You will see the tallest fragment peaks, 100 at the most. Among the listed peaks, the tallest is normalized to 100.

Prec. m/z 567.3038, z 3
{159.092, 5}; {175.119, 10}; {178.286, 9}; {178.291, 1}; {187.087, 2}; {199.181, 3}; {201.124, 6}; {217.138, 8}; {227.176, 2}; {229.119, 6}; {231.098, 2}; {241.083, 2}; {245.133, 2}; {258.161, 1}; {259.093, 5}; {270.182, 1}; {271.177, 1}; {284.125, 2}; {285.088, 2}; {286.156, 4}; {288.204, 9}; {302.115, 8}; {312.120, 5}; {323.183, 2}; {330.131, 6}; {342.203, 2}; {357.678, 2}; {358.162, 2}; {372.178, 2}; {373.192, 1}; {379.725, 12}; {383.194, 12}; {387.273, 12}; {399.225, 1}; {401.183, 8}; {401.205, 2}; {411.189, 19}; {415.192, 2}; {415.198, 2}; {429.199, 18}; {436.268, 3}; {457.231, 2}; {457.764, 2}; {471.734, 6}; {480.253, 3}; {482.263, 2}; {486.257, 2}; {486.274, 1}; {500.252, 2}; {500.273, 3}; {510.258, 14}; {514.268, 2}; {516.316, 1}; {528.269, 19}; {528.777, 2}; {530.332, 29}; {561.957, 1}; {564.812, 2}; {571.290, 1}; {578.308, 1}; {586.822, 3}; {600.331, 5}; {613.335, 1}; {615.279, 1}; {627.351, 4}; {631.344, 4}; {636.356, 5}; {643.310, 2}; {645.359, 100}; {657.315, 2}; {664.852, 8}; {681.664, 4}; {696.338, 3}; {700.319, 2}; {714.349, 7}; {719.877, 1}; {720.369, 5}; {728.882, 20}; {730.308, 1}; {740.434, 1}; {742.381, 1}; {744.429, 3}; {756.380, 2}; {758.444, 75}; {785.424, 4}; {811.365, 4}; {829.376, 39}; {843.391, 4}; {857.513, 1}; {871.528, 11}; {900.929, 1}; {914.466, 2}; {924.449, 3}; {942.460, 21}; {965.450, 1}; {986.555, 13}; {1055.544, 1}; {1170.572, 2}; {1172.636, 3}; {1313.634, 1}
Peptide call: EEAVVWDILDE(me)VIR
Confidence: 0.85
Molecular formula: C77H122N18O25
Precursor error: +3.9 ppm
Explained intensity: 79%
Cleavages seen: 12 of 13
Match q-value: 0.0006
From protein: DNA-directed RNA polymerase subunit beta' (rpoC, P0A8T8)
Species: Escherichia coli
Measured neutral mass: 1698.890 Da
Fragment ions:
175.119 y1
288.204 y2
387.273 y3
530.332 y4
645.359 y5
323.183 y5^2
758.444 y6
379.725 y6^2
871.528 y7
436.268 y7^2
986.555 y8
1172.636 y9
586.822 y9^2
636.356 y10^2
259.093 b2
330.131 b3
429.199 b4
528.269 b5
714.349 b6
829.376 b7
942.460 b8
1055.544 b9
1170.572 b10
1313.634 b11
271.177 y2-NH3
627.351 y5-H2O
740.434 y6-H2O
578.308 y9-NH3^2
241.083 b2-H2O
312.120 b3-H2O
411.189 b4-H2O
510.258 b5-H2O
696.338 b6-H2O
811.365 b7-H2O
924.449 b8-H2O
231.098 a2
401.205 a4
500.273 a5
914.466 a8
199.181 int(IL-CO)
201.124 int(DI-CO)
227.176 int(IL)
229.119 int(DI)
258.161 int(VW-CO)
270.182 int(AVV)
286.156 int(VW)
302.115 int(WD)
342.203 int(DIL)
358.162 int(DE(me)V)
372.178 int(LDE(me))
399.225 int(EAVV)
401.183 int(VWD)
415.198 int(WDI)
457.231 int(DILD)
500.252 int(VVWD)
514.268 int(VWDI)
159.092 immonium W

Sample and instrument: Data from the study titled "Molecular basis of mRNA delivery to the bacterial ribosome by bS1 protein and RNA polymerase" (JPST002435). Source organism: Escherichia coli. Experimental condition: fraction: peptide SEC fraction 10. Protein digestion was performed with trypsin. Instrument: Orbitrap Fusion Lumos, HCD.